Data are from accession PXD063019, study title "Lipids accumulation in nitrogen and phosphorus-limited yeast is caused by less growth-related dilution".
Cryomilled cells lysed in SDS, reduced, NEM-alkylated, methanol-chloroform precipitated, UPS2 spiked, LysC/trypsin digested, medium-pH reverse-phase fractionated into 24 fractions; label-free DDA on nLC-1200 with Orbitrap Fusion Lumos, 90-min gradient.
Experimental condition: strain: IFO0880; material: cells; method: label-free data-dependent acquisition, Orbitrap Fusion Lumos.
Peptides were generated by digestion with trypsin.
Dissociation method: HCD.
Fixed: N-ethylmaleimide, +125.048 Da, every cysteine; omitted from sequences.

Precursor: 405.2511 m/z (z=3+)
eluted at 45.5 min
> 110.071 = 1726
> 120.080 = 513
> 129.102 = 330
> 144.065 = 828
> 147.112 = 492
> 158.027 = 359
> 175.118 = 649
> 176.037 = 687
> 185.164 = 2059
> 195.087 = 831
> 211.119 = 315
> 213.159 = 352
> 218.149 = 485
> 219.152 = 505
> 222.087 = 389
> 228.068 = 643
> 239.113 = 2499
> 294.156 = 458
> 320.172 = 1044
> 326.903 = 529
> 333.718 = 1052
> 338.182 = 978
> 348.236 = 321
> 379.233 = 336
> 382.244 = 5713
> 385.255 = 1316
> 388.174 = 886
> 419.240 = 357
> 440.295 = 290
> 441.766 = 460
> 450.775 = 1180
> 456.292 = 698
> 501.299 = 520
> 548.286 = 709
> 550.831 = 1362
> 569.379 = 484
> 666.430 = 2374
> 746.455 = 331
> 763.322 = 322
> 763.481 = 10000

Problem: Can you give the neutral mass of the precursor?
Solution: Applying (m/z − 1.00728) × 3 yields 1212.731 Da.

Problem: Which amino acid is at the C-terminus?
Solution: Arginine [R].

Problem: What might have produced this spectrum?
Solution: {"IVTHPPLAPLR": "99%"}

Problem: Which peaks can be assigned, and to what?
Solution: {"175.118": "y1", "385.255": "y3", "456.292": "y4", "569.379": "y5", "666.430": "y6", "333.718": "y6(2+)", "763.481": "y7", "382.244": "y7(2+)", "450.775": "y8(2+)", "501.299": "y9(2+)", "550.831": "y10(2+)", "213.159": "b2", "746.455": "y7-17", "185.164": "a2", "211.119": "int. TH-28", "239.113": "int. TH", "320.172": "int. VTH-18", "338.182": "int. VTH", "379.233": "int. PPLA", "110.071": "imm(H)"}

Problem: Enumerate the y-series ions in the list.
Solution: y1, y3, y4, y5, y6, y7, y8, y9 and y10.

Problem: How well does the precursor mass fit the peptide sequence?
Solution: The theoretical m/z is 405.2520, which gives an error of -2.3 ppm.